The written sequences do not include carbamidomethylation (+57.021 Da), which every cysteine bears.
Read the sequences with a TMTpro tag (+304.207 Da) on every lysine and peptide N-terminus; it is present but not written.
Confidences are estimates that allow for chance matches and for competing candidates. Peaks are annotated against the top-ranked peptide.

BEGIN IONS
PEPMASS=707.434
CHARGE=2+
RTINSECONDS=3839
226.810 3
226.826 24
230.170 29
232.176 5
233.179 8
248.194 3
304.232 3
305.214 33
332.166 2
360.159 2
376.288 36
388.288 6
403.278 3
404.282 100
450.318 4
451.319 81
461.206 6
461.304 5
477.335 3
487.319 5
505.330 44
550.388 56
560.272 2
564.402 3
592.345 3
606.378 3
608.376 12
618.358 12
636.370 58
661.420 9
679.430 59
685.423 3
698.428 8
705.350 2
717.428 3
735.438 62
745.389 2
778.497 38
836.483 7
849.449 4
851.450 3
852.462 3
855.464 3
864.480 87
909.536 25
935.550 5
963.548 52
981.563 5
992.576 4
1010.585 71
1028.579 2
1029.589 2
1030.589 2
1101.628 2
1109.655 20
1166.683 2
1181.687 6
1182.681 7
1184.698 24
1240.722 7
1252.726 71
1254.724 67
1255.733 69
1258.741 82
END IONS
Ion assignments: 305.214 whole tag | 332.166 internal TMV | 360.159 internal MVE | 376.288 a1 | 404.282 b1 | 451.319 y1 | 461.206 internal TMVE | 477.335 a2 | 487.319 b2-H2O | 505.330 b2 | 550.388 y2 | 608.376 a3 | 618.358 b3-H2O | 636.370 b3 | 661.420 y3-H2O | 679.430 y3 | 698.428 precursor-H2O(2+) | 717.428 b4-H2O | 735.438 b4 | 778.497 y4 | 836.483 a5 | 864.480 b5 | 909.536 y5 | 935.550 a6 | 963.548 b6 | 992.576 y6-H2O | 1010.585 y6
Ranked matches:
1. VTMVEVK: 99%
Formula: C51[13C]14H114N10[15N]4O17S | Calculated monoisotopic mass: 1412.8558 Da | Intensity explained: 64% | Cleavages seen: 6 of 6 | Protein: Band 7 protein (Bd2304, Q6MKS9) | Protein positions: 152-158 | Organism: Bdellovibrio bacteriovorus | Observed mass: 1412.853 Da

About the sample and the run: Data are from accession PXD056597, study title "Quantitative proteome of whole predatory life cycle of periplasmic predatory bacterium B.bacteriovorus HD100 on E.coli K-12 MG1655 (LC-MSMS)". The sample derives from Bdellovibrio bacteriovorus HD100. Sample conditions: strain: HD100 and K-12 MG1655; material: cell pellet; genotype: wild type; medium: Ca/HEPES buffer. The enzyme used for digestion was trypsin. The mass spectrometer used for acquisition was Orbitrap Fusion Lumos.